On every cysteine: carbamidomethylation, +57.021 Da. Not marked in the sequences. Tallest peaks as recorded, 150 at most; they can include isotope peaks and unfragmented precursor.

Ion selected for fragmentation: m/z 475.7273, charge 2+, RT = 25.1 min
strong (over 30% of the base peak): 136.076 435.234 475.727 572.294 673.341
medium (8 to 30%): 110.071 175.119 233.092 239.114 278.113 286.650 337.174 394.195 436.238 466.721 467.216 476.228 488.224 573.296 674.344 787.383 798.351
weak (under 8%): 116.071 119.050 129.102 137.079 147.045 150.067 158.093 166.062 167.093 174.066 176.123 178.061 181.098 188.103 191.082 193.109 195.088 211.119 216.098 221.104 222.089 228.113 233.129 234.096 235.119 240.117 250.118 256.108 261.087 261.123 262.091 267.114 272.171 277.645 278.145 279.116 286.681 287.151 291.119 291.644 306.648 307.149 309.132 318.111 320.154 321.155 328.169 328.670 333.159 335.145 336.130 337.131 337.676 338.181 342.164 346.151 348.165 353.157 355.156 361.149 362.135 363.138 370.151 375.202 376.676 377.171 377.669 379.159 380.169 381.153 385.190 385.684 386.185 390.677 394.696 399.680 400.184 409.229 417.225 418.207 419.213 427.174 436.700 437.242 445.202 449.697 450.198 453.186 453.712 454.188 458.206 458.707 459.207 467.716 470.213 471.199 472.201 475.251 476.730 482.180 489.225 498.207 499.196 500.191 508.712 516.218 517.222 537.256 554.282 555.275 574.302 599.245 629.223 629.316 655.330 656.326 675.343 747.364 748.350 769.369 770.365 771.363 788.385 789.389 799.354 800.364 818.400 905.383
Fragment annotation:
175.12 → y1 +R
435.23 → y3 +PY
572.29 → y4 +H
286.65 → y4^2
673.34 → y5 +T
337.17 → y5^2
787.38 → y6 +N
394.20 → y6^2
278.11 → b2 +YN
379.16 → b3 +T
516.22 → b4 +H
158.09 → y1-NH3
321.16 → y2-NH3
417.23 → y3-H2O
418.21 → y3-NH3
554.28 → y4-H2O
655.33 → y5-H2O
328.17 → y5-H2O^2
769.37 → y6-H2O
385.19 → y6-H2O^2
385.68 → y6-NH3^2
261.09 → b2-NH3
361.15 → b3-H2O
362.14 → b3-NH3
498.21 → b4-H2O
499.20 → b4-NH3
250.12 → a2
488.22 → a4
466.72 → parent-H2O^2
467.22 → parent-NH3^2
475.73 → parent^2
188.10 → int. NT-CO
211.12 → int. TH-CO
216.10 → int. NT
221.10 → int. TH-H2O
233.13 → int. PY-CO
235.12 → int. HP
239.11 → int. TH
261.12 → int. PY
335.15 → int. NTH-H2O
353.16 → int. NTH
110.07 → imm(H)
136.08 → imm(Y)
137.08 → imm(Y) isotope
176.12 → y1 isotope
240.12 → int. TH isotope
262.09 → b2-NH3 isotope
279.12 → b2 isotope
287.15 → y4^2 isotope
328.67 → y5-H2O^2 isotope
337.68 → y5^2 isotope
386.19 → y6-NH3^2 isotope
394.70 → y6^2 isotope
419.21 → y3-NH3 isotope
436.24 → y3 isotope
437.24 → y3 2nd isotope
467.72 → parent-NH3^2 isotope
476.23 → parent^2 isotope
476.73 → parent^2 2nd isotope
489.23 → a4 isotope
517.22 → b4 isotope
573.30 → y4 isotope
574.30 → y4 2nd isotope
674.34 → y5 isotope
675.34 → y5 2nd isotope
788.39 → y6 isotope
789.39 → y6 2nd isotope
ID: YNTHPYR
Confidence in the match: 0.98
Error: -0.6 ppm | Protein match: GPI-anchor transamidase component PIGT (PIGT, Q969N2) | Residues: 373-379 | Species: Homo sapiens | Precursor neutral mass: 949.440 Da | Residues whose order the peaks leave open: P5-Y6

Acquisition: Sample: Homo sapiens. The fragments were produced by HCD.